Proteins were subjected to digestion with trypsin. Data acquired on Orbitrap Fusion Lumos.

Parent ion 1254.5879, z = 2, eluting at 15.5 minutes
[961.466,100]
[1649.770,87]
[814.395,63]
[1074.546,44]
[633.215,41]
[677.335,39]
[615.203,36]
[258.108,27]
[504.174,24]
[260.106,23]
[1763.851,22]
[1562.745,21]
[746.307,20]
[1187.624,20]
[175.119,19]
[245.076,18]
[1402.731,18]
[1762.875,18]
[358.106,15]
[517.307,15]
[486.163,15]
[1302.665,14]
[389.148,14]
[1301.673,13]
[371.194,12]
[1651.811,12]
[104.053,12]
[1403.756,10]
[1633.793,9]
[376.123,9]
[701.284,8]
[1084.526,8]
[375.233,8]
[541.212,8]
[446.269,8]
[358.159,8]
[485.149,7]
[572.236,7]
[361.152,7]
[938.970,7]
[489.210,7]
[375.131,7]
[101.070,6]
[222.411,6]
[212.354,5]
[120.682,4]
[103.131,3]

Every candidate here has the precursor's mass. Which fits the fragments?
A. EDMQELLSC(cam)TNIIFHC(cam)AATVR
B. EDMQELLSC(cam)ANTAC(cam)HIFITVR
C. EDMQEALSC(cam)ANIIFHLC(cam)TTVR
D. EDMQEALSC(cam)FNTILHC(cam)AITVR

Option: A; peptide: EDMQELLSC(cam)TNIIFHC(cam)AATVR. Match counts for b and y ions: 19 for A, 11 for B, 6 for C and 6 for D.

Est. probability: 99%
Explained peaks:
961.466: y8
1649.770: y14
814.395: y7
1074.546: y9
633.215: b5
677.335: y6
615.203: b5-H2O
258.108: internal QE
504.174: b4
260.106: internal MQ
1562.745: y13
746.307: b6
1187.624: y10
175.119: y1
245.076: b2
1402.731: y12
1762.875: y15
358.106: b3-H2O
517.307: y5
486.163: b4-H2O
389.148: internal MQE
1301.673: y11
371.194: internal QEL
104.053: imm(M)
376.123: b3
375.233: y3
446.269: y4
361.152: internal LSC(cam)
489.210: internal C(cam)TNI
375.131: internal DMQ
101.070: imm(Q)